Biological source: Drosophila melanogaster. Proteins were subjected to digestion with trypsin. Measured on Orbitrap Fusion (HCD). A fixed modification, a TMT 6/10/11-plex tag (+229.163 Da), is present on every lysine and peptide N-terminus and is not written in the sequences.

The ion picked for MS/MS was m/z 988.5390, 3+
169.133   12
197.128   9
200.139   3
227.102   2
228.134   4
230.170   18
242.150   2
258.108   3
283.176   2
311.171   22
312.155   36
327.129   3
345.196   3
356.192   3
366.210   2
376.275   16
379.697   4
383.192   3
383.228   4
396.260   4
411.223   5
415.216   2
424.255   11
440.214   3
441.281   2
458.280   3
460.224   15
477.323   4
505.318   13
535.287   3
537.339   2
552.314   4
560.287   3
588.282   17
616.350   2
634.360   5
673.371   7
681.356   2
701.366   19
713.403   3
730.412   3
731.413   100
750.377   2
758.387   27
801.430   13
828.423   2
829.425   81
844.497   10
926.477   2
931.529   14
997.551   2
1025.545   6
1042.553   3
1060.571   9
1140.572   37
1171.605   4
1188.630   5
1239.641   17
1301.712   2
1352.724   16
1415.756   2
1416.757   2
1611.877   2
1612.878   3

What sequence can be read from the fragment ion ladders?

With m/z 988.5390 and charge 3+, the precursor has a neutral mass of 2962.595 Da.

The y ions, taken from the C-terminus, build up from water plus a proton (19.018):
y1 376.275: +357.257 = K(+229.16)
y2 505.318: +129.043 = E
y3 634.360: +129.042 = E
y4 731.413: +97.053 = P
y5 844.497: +113.084 = L/I
y6 931.529: +87.032 = S
y7 1060.571: +129.042 = E
y8 1188.630: +128.059 = Q
y9 1301.712: +113.082 = L/I
y10 1415.756: +114.044 = N
y12 1611.877: +196.121 = a gap (could be P + V, in either order)
Gap from the last y ion to MH+: 1351.73 = residues left unassigned

Series: b; read from: N-terminus; start: a proton (1.007):
b1 345.196: +344.189 = D with the terminal +229.16
b2 460.224: +115.028 = D
b3 588.282: +128.058 = Q
b4 701.366: +113.084 = L/I
b5 758.387: +57.021 = G
b6 829.425: +71.038 = A
b7 926.477: +97.052 = P
b8 1025.545: +99.068 = V
b9 1140.572: +115.027 = D
b10 1239.641: +99.069 = V
b11 1352.724: +113.083 = L/I

The steps fix DDQLGAPVDVL<gap 196.121>NLQESLPEEK, where a mass stands for residues that they leave open. L = Leu or Ile.

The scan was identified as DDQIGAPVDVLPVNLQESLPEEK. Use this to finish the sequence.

PV weighs 196.121, for the gap of 196.121.
Whole peptide: calculated 2962.590 Da, measured 2962.595.

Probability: 0.99
Marked peaks: y4 at 731.41, b6 at 829.43, b9 at 1140.57, internal-PVD at 312.16, b5 at 758.39, internal-PVN at 311.17, b4 at 701.37, tag ion at 230.17, b3 at 588.28, b10 at 1239.64, y1 at 376.28, b11 at 1352.72, b2 at 460.22, y6 at 931.53, y2 at 505.32, a6 at 801.43, internal-PV-CO at 169.13, internal-LPVN at 424.26, y5 at 844.50, y7 at 1060.57, internal-PV at 197.13, a4 at 673.37, b8 at 1025.55, internal-PVDV at 411.22, y3 at 634.36, y8 at 1188.63, internal-PVNLQ at 552.31, internal-NL at 228.13, y8-NH3 at 1171.61, internal-NL-CO at 200.14, y12 M+1 at 1612.88, y4-H2O at 713.40, internal-QE at 258.11, internal-NLQ at 356.19, b1 at 345.20, y7-H2O at 1042.55, a3 at 560.29, internal-APVD at 383.19, y12 at 1611.88, b7 at 926.48, y4 2+ at 366.21, internal-QI at 242.15, y9 at 1301.71, a8 at 997.55, internal-PVNLQE at 681.36, y10 M+1 at 1416.76, y3-H2O at 616.35, y10 at 1415.76, internal-PE at 227.10